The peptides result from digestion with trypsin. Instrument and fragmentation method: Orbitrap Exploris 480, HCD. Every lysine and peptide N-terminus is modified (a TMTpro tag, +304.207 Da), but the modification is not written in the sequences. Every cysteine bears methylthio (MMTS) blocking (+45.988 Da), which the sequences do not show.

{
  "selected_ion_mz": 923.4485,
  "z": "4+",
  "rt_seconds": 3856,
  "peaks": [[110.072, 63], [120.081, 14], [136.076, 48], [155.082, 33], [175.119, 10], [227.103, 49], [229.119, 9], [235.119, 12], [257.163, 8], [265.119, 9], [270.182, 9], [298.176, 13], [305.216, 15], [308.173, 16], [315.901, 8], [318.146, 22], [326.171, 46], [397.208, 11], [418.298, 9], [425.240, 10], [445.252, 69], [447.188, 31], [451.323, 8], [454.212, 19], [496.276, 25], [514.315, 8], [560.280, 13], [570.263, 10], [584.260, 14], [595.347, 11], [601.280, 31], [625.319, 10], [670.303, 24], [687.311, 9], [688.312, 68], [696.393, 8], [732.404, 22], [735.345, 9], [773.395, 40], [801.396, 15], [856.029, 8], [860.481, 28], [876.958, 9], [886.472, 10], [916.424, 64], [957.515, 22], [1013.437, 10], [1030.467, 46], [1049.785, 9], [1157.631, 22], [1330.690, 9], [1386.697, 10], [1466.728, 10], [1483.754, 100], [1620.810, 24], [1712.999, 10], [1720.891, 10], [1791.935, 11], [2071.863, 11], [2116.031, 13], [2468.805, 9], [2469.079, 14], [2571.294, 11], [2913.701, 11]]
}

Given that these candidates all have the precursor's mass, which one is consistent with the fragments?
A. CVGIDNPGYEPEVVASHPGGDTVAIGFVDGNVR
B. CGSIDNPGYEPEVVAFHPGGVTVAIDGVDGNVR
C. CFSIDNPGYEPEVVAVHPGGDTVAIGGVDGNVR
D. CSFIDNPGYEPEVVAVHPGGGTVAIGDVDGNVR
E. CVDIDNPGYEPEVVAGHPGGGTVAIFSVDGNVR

Which one? C, CFSIDNPGYEPEVVAVHPGGDTVAIGGVDGNVR. The number of matched b and y ions is 4 for A, 4 for B, 16 for C, 11 for D and 5 for E.

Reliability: confident, 99%
Annotation:
| m/z | ion |
|---|---|
| 175.119 | y1 +R |
| 445.252 | y4 +GNV |
| 560.280 | y5 +D |
| 773.395 | y8 +GGV |
| 886.472 | y9 +I |
| 957.515 | y10 +A |
| 1157.631 | y12 +TV |
| 1386.697 | y15 +GGD |
| 1483.754 | y16 +P |
| 1620.810 | y17 +H |
| 454.212 | b1 +C |
| 601.280 | b2 +F |
| 688.312 | b3 +S |
| 801.396 | b4 +I |
| 916.424 | b5 +D |
| 1030.467 | b6 +N |
| 257.163 | y2-NH3 |
| 1466.728 | y16-NH3 |
| 670.303 | b3-H2O |
| 1013.437 | b6-NH3 |
| 155.082 | internal-PG |
| 227.103 | internal-EP |
| 229.119 | internal-ID |
| 235.119 | internal-HP |
| 270.182 | internal-VVA |
| 308.173 | internal-AVH |
| 318.146 | internal-PGY |
| 326.171 | internal-PEV |
| 425.240 | internal-PEVV |
| 447.188 | internal-PGYE |
| 496.276 | internal-PEVVA |
| 595.347 | internal-PEVVAV |
| 110.072 | Imm-H |
| 120.081 | Imm-F |
| 136.076 | Imm-Y |
| 305.216 | cleaved tag |